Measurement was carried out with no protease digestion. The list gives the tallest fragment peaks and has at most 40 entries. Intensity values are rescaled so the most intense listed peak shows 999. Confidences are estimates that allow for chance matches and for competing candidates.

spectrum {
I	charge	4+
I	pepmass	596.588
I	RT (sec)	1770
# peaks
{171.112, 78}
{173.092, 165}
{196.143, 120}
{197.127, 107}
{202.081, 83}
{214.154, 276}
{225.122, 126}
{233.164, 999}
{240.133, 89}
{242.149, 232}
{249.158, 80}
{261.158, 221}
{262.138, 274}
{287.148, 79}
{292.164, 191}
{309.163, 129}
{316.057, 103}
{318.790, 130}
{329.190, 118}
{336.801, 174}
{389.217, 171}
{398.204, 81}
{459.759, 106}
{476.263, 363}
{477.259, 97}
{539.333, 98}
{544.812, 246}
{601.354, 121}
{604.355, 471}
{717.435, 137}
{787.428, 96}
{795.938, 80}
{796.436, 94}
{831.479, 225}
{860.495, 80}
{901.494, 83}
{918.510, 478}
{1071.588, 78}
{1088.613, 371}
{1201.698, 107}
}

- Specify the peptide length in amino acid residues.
  21 amino acid residues.

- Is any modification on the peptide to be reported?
  The answer is no.

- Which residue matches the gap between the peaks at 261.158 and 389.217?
  The separation is 128.059, consistent with glutamine (Q) at residue mass 128.059.

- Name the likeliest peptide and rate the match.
  FLQIYKQGGFLGLSNIKFRPG 0.99

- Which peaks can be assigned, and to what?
  a2 (233.164); y8 (918.510); y5 (604.355); y10 (1088.613); y4 (476.263); LQ-CO internal (214.154); y10 2+ (544.812); LQ internal (242.149); y7 (831.479); b2 (261.158); YK internal (292.164); b3 (389.217); y2 (173.092); y6 (717.435); y11 2+ (601.354); y3 (329.190); y11 (1201.698); y8 2+ (459.759); y15-NH3 2+ (787.428); y15 2+ isotope (796.436); SN internal (202.081); y8-NH3 (901.494); y15 2+ (795.938); LG internal (171.112); y10-NH3 (1071.588)

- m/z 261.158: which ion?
  The peak at m/z 261.158 is assigned to b2, which represents the first 2 residues (FL), charge 1+.

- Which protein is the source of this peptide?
  Mucin-1 (MUC1, P15941), residues 1077 to 1097.

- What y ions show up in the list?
  y2, y3, y4, y5, y6, y7, y8, y10, y11 and y15.